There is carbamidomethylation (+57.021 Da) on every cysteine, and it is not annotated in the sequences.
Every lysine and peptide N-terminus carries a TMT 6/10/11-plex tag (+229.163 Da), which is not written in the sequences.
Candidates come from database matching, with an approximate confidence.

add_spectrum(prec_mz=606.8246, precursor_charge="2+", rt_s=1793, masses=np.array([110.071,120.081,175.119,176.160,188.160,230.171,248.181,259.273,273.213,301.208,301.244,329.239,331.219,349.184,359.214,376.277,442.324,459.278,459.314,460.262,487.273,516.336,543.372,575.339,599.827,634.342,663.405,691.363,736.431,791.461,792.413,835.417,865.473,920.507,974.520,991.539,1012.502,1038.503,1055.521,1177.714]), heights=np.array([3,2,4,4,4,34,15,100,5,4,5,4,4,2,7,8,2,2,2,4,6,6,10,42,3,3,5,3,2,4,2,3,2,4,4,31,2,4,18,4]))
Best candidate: AVSTFESSR
P(correct): 90%
Modified residues: only the fixed ones | Chemical formula: C49[13C]4H86N13[15N]O18 | Mass error: -0.2 ppm | Intensity explained: 14% | Bonds covered: 3 of 8 | Protein's organism: Bacillus subtilis
Peak annotations: 120.081 immonium F | 175.119 y_1 | 230.171 tag ion | 273.213 a_1 | 301.208 b_1 | 349.184 y_3 | 459.314 a_3

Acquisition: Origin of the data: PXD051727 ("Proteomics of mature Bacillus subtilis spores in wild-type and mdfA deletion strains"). organism=Bacillus subtilis PY79. Sample conditions: strain: PY79; material: mature spores; extract: high pH reversed-phase peptide fraction; fraction: 3. The protease here was trypsin. Mass spectrometer: Orbitrap Fusion.